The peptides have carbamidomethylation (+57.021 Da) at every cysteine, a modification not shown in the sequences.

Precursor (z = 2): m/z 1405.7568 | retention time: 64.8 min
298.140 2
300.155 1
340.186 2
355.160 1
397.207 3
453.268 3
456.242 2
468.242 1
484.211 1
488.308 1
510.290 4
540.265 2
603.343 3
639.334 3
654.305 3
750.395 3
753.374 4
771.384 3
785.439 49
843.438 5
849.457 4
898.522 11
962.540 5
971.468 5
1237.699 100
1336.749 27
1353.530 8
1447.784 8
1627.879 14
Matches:
1. GIESVEGVEAVIYQVPEILPAEVLEK (strong)
Calculated monoisotopic mass: 2809.5001 Da; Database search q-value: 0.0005; Source protein: NAD(P)H dehydrogenase (quinone) (PPAR00522_LOCUS15298, A0A7S0V6V8)
Fragment annotation: internal PAE at 298.14 | b3 at 300.16 | internal PEI at 340.19 | internal PAEV at 397.21 | internal PEIL at 453.27 | b5-H2O at 468.24 | y4 at 488.31 | internal PAEVL at 510.29 | internal PAEVLE at 639.33 | b7-H2O at 654.31 | b8-H2O at 753.37 | b8 at 771.38 | y7 at 785.44 | y8 at 898.52 | b10 at 971.47 | y11 at 1237.70 | y12 at 1336.75 | y13-NH3 at 1447.78 | y14 at 1627.88

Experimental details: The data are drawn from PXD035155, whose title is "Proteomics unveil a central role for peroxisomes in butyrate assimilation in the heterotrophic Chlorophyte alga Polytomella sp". Sample origin: Polytomella sp. SAG 198.80. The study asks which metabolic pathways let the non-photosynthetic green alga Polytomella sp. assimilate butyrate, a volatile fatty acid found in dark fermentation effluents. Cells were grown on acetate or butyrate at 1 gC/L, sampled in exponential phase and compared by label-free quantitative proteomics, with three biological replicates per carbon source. Recorded for this sample: strain: SAG 198.80; material: cells; medium: HAP medium with acetate (1 gC/L); time: exponential growth phase. The enzyme used for digestion was trypsin. For these measurements the instrument was Q Exactive HF.